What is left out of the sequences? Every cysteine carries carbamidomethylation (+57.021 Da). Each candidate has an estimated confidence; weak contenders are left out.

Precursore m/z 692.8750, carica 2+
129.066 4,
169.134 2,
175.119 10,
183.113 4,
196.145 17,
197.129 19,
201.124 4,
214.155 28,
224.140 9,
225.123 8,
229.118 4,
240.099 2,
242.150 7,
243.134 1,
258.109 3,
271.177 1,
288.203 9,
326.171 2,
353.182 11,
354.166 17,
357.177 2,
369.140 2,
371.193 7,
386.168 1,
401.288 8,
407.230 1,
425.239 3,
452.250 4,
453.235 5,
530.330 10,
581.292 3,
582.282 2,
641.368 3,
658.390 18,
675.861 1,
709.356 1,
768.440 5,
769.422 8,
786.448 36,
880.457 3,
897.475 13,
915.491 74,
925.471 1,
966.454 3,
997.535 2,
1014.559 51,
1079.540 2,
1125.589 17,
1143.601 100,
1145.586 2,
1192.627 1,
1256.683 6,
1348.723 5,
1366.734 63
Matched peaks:
175.119 y1
201.124 int(EV-28)
214.155 a2
224.140 b2-18
225.123 b2-17
229.118 int(EV)
240.099 int(EQ-18)
242.150 b2
243.134 int(IE)
258.109 int(EQ)
271.177 y2-17
288.203 y2
353.182 b3-18
354.166 b3-17
357.177 int(VEQ)
371.193 b3
386.168 int(EQQ)
401.288 y3
452.250 b4-18
453.235 b4-17
530.330 y4
581.292 b5-18
582.282 b5-17
641.368 y5-17
658.390 y5
709.356 b6-18
768.440 y6-18
769.422 y6-17
786.448 y6
897.475 y7-18
915.491 y7
966.454 b8-18
997.535 y8-17
1014.559 y8
1079.540 b9-18
1125.589 y9-18
1143.601 y9
1192.627 b10-18
1256.683 y10
Possible peptides: {"QIEVEQQEILR": "firm, 99%"}
Molecular formula: C59H101N17O21; Calculated mass: 1383.7358 Da; Precursor error: -0.2 ppm; Matched intensity: 79%; Cleavages seen: 10 of 10; Order taken from the database: none

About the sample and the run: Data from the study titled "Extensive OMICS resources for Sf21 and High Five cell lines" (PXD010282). The study's record names Spodoptera frugiperda and Trichoplusia ni. Sample conditions: strain: High Five; material: cells; extract: tryptic peptides, high pH reversed-phase prefractionated; method: MaxQuant Andromeda peak list, HCD FTMS. The proteins had been digested by trypsin. Note that fragments of known charge are reported as if singly charged.